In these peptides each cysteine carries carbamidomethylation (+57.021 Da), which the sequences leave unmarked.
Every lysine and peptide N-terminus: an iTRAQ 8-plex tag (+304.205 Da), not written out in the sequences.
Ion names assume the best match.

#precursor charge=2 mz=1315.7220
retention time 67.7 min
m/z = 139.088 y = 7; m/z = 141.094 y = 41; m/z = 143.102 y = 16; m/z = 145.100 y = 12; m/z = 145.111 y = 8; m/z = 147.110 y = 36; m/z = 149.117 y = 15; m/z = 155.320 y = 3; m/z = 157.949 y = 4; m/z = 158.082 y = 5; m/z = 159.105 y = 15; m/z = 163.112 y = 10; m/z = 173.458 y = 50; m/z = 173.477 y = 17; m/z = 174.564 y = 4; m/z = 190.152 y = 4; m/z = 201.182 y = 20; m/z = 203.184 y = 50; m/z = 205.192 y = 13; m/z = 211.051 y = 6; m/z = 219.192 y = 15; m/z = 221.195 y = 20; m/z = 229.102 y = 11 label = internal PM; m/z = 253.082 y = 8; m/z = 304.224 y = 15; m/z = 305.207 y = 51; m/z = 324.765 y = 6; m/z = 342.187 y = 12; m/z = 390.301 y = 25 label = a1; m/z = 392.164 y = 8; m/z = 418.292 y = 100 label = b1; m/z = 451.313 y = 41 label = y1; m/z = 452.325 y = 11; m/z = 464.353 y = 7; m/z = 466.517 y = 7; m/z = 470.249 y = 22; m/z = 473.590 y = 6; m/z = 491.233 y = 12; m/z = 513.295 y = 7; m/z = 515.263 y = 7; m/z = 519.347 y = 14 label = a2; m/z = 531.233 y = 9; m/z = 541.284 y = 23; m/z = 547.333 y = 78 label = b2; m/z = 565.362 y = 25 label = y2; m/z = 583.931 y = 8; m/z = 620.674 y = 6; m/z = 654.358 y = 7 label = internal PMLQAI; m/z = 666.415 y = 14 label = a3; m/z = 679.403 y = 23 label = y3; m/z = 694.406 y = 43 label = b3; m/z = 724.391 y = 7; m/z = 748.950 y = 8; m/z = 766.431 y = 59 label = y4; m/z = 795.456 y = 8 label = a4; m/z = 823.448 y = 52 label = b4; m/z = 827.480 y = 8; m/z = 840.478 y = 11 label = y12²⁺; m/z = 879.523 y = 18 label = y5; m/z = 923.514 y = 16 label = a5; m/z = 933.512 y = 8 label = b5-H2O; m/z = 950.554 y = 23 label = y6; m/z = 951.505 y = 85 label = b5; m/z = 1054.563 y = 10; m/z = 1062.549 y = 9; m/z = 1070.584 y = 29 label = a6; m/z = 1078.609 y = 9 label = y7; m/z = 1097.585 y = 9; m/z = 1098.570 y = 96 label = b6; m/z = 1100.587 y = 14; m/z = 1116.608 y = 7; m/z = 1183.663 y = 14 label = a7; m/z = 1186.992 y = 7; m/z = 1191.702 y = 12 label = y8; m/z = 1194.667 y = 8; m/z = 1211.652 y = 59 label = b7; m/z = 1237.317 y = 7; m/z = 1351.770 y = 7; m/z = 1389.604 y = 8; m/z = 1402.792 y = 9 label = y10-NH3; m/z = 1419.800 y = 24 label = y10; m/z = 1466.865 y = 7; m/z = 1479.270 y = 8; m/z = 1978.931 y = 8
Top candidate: IEFEQFLPMLQAISNNK [confident, 99%]
Mods: only the fixed ones
Formula: C106[13C]14H192N28[15N]2O33S
Monoisotopic mass: 2629.4399 Da
Precursor mass error: -4.0 ppm
Explained intensity: 56%
Bond coverage: 15 of 16
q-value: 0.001
Observed mass: 2629.429 Da
Order not shown by the fragments: P8-M9

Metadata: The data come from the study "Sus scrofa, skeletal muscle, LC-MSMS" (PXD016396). This sample is of Sus scrofa domesticus origin. The sample: run type: fraction series; strain: Duroc x Landrace x Large White crossbred; material: longissimus dorsi skeletal muscle; multiplexed diets: control (1.31% lysine), lysine deficiency (0.83% lysine), lysine rescue, pooled reference; fraction: 12. Protein digestion was performed with trypsin. Data were collected with HCD fragmentation on Orbitrap Fusion.